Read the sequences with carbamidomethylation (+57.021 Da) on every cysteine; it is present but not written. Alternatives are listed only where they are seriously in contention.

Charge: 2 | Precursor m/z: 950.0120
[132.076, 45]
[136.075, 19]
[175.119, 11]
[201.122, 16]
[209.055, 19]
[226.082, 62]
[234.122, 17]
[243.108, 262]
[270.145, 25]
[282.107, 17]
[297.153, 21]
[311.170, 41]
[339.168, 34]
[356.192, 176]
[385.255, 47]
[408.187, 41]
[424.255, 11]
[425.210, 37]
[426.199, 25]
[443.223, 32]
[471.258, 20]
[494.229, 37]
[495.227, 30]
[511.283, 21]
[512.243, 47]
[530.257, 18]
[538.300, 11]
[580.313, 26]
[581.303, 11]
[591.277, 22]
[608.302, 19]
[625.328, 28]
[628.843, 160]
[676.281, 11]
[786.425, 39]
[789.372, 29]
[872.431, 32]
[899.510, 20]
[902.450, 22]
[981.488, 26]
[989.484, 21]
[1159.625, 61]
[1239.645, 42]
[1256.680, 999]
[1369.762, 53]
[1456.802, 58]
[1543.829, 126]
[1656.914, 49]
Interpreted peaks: 136.075 imm(Y), 175.119 y1, 201.122 internal LS, 226.082 b2-NH3, 243.108 b2, 339.168 b3-NH3, 356.192 b3, 385.255 y3, 425.210 b4-H2O, 426.199 b4-NH3, 443.223 b4, 471.258 internal LPPY, 512.243 b5-H2O, 530.257 b5, 580.313 y9(2+), 625.328 b6-H2O, 628.843 y10(2+), 786.425 y6, 899.510 y7, 1159.625 y9, 1239.645 y10-NH3, 1256.680 y10, 1369.762 y11, 1456.802 y12, 1543.829 y13, 1656.914 y14
Best candidate: NQLSSLPPYICQLPLR
Conf.: 0.99
Mods: only the fixed ones; Elemental formula: C85H139N23O24S; Error: +0.5 ppm; Matched intensity: 82%; Stretches of unproven order: N1-Q2, P8-Y9, C11-L13, P14-L15

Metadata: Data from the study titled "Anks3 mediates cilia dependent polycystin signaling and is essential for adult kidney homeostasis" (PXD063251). Species: Mus musculus. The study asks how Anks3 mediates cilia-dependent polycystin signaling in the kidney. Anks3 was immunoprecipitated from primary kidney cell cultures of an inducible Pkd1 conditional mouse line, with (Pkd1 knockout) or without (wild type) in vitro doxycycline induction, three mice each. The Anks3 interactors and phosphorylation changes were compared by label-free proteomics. Sample conditions: strain: Pkd1 flox/flox; Pax8rtTA; TetOCre; material: primary kidney cell culture; extract: anti-Anks3 immunoprecipitate, 75 kDa gel band. Enzyme: trypsin. Instrument = Q Exactive Plus.